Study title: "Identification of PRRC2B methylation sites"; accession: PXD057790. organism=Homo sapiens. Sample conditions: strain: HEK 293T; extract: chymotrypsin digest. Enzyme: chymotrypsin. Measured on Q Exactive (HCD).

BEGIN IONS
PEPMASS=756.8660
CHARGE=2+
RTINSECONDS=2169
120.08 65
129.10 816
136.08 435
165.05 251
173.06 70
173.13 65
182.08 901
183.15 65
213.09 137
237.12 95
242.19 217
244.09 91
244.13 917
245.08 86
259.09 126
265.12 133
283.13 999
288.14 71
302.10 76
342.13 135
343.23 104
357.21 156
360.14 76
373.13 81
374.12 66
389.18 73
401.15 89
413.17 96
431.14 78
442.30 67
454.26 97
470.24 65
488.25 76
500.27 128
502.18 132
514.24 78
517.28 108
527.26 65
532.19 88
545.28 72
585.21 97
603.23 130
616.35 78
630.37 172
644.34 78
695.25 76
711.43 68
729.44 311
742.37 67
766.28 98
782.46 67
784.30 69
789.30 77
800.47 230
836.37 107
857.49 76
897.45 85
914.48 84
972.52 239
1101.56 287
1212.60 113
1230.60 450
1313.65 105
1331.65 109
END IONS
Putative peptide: IKTVGMVAGDEETY
Estimated probability: 99%
PTMs: none
Theoretical neutral mass: 1511.7178 Da
Precursor error: -0.2 ppm
Matched intensity: 59%
From protein: Creatine kinase U-type, mitochondrial (CKMT1A, P12532)
Taxon: Homo sapiens
Measured neutral mass: 1511.717 Da
Residues whose order the peaks leave open: I1-K2, G5-M6
Peaks accounted for:
* 283.13 = y2
* 182.08 = y1
* 1230.60 = b12
* 136.08 = imm. Y
* 729.44 = b7
* 1101.56 = b11
* 972.52 = b10
* 800.47 = b8
* 242.19 = b2
* 630.37 = b6
* 342.13 = int. EET-H2O
* 265.12 = y2-H2O
* 259.09 = int. EE
* 1212.60 = b12-H2O
* 1331.65 = b13
* 1313.65 = b13-H2O
* 343.23 = b3
* 766.28 = y7-H2O
* 244.09 = int. AGD
* 245.08 = int. DE
* 373.13 = int. AGDE
* 431.14 = int. GDEE
* 360.14 = int. EET
* 302.10 = int. GDE
* 857.49 = b9
* 695.25 = y6-H2O
* 389.18 = int. TVGM
* 288.14 = int. VGM
* 173.06 = int. GD
* 784.30 = y7
* 711.43 = b7-H2O
* 442.30 = b4
* 782.46 = b8-H2O
* 374.12 = int. DEE